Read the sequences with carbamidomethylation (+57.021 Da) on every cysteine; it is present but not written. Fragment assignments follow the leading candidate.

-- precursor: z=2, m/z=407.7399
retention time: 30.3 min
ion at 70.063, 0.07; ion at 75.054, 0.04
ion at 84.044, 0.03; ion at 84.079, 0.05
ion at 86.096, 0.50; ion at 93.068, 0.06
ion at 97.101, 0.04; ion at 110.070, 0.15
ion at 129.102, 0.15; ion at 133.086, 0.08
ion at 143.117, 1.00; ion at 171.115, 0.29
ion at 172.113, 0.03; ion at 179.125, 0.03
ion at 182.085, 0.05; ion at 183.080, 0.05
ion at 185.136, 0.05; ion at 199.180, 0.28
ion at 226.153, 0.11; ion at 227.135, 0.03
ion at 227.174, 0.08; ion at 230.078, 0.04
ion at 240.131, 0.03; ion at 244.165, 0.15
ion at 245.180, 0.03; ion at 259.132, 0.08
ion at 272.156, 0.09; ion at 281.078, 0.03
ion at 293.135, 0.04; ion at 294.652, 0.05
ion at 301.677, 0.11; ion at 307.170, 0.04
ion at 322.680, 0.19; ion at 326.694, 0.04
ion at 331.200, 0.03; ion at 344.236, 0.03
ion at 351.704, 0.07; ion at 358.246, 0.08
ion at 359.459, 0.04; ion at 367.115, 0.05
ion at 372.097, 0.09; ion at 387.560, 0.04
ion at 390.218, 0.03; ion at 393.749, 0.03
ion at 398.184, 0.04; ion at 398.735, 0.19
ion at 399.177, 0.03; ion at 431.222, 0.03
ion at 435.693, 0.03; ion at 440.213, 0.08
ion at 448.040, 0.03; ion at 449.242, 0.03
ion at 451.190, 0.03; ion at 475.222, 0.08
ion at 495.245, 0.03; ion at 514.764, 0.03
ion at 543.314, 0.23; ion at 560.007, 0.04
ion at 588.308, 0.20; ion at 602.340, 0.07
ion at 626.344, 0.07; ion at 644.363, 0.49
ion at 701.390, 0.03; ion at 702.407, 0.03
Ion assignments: 70.063 [Imm-P], 84.044 [Imm-E-H2O], 84.079 [Imm-K-NH3], 86.096 [Imm-L/I], 129.102 [y1-H2O], 143.117 [a2], 171.115 [b2], 226.153 [y2-H2O], 227.135 [y2-NH3], 244.165 [y2], 272.156 [b3], 322.680 [y6^2+], 398.735 [parent-H2O^2+], 440.213 [b5-H2O], 543.314 [y5], 626.344 [y6-H2O], 644.363 [y6]
Peptide candidates:
  GITGEIPK (65%)
Measured neutral mass: 813.465 Da

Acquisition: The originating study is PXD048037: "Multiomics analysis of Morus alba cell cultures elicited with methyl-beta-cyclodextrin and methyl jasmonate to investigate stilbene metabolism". Species sampled: Morus alba. The sample: material: suspension culture cells; extract: total protein, phenol extraction, tryptic digest. Protein cleavage by trypsin. Mass spectrometer 6550 iFunnel Q-TOF LC/MS, fragmentation CID.